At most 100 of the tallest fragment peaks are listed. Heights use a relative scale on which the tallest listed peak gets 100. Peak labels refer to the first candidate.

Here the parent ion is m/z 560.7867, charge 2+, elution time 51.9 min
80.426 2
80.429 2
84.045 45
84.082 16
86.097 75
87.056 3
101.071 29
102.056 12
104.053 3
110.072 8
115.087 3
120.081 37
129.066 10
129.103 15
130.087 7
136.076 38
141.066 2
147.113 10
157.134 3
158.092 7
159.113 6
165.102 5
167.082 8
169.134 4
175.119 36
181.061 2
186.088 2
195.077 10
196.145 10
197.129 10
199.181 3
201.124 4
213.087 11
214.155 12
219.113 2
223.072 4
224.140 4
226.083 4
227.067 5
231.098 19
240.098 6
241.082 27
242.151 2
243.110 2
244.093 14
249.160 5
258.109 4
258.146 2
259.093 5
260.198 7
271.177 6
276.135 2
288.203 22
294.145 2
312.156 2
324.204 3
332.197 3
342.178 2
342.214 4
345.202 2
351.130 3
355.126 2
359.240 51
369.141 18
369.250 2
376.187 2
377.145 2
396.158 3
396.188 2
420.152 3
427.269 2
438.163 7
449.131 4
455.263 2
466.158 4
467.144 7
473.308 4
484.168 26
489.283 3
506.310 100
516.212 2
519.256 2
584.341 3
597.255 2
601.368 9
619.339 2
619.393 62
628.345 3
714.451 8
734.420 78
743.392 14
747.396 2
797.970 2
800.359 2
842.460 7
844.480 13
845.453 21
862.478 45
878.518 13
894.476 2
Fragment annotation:
m/z 84.05: imm(E-H2O)
m/z 86.10: imm(L/I)
m/z 101.07: imm(Q)
m/z 102.06: a1
m/z 120.08: imm(F)
m/z 158.09: y1-NH3
m/z 175.12: y1
m/z 219.11: FA internal
m/z 231.10: a2
m/z 240.10: EQ-H2O internal
m/z 241.08: b2-H2O
m/z 244.09: QD internal
m/z 258.11: EQ internal
m/z 259.09: b2
m/z 271.18: y2-NH3
m/z 288.20: y2
m/z 332.20: LFA internal
m/z 342.21: y3-NH3
m/z 359.24: y3
m/z 369.14: b3-H2O
m/z 376.19: DLF internal
m/z 484.17: b4-H2O
m/z 489.28: y4-NH3
m/z 506.31: y4
m/z 597.26: b5-H2O
m/z 619.39: y5
m/z 734.42: y6
m/z 845.45: y7-NH3
m/z 862.48: y7
Plausible peptides:
1. EEQDLFALR [0.99]
Modifications: none
Elemental formula: C49H77N13O17
Calculated mass: 1119.5560 Da
Mass error: +2.5 ppm
Matched intensity: 66%
Backbone bonds with an ion: 7 of 8
From protein: Acetyl-CoA acetyltransferase, cytosolic (A0A5K4F2Y1)
Residues: 200-208
Measured neutral mass: 1119.559 Da
Order taken from the database: none

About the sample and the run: In terms of species, the sample is from Schistosoma mansoni. Conditions of this sample: material: esophageal fragment; time: adult, 45 days after mouse infection. Peptides were generated by digestion with trypsin.